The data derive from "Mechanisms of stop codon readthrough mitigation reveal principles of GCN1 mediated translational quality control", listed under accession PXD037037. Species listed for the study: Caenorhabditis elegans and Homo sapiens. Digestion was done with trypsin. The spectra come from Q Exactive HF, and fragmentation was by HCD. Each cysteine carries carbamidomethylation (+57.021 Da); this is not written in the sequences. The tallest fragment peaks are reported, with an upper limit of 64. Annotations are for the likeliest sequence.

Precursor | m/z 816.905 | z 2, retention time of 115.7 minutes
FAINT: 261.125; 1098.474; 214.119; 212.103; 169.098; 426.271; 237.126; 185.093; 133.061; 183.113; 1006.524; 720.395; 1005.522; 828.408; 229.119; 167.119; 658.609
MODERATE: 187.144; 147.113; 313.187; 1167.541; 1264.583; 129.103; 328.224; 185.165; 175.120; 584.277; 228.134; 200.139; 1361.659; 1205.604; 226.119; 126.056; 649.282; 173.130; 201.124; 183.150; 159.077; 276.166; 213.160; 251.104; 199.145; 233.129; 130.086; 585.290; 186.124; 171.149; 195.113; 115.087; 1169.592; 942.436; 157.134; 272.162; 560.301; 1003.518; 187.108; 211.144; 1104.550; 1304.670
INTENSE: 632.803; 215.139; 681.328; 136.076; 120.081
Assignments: 120.08 -> immonium F | 159.08 -> b2 | 175.12 -> y1 | 272.16 -> b3 | 276.17 -> y2 | 584.28 -> y9 2+ | 632.80 -> y10 2+ | 681.33 -> y11 2+ | 942.44 -> y7 | 1167.54 -> y9 | 1264.58 -> y10 | 1361.66 -> y11
Assignment: SALPPPQFFNEETR
Estimated confidence: 0.99
Other candidates: none close
PTMs: none; Chemical formula: C74H109N19O23; Theoretical neutral mass: 1631.7944 Da; Matched intensity: 31%; Bond coverage: 7 of 13; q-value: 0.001; Protein's organism: Caenorhabditis elegans; Precursor neutral mass: 1631.795 Da; Peptide ends: one end was not made by the enzyme; Order not shown by the fragments: S1-A2, P6-Q7, F8-E12